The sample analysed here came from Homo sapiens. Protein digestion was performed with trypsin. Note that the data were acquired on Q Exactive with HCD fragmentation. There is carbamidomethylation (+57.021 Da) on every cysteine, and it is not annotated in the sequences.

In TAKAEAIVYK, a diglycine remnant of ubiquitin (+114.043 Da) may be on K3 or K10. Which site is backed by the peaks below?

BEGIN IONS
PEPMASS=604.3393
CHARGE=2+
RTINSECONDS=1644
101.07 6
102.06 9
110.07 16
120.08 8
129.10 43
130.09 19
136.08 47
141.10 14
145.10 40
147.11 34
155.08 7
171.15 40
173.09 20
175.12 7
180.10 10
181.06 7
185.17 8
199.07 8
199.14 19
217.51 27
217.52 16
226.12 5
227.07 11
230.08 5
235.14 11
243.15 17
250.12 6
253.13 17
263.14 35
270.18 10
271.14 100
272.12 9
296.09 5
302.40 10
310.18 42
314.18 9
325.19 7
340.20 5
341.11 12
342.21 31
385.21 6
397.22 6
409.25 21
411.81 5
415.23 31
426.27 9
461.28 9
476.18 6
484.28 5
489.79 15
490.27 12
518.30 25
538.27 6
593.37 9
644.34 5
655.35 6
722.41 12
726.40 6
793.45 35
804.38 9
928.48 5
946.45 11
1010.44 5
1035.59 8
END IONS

Modification site K3, peptide TAK[+114.0429]AEAIVYK. y1 at 147.11, y2 at 310.18 and y7 at 793.45 can be matched with the modification on K3, but not with it on K10.

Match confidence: 99%
Ion assignments:
* 102.06 = Imm-E
* 129.10 = y1-H2O
* 130.09 = y1-NH3
* 136.08 = Imm-Y
* 145.10 = a2
* 147.11 = y1
* 155.08 = b2-H2O
* 173.09 = b2
* 272.12 = internal AEA
* 310.18 = y2
* 385.21 = internal AEAI
* 409.25 = y3
* 415.23 = b3
* 518.30 = y8^2
* 593.37 = y5
* 722.41 = y6
* 793.45 = y7
* 1035.59 = y8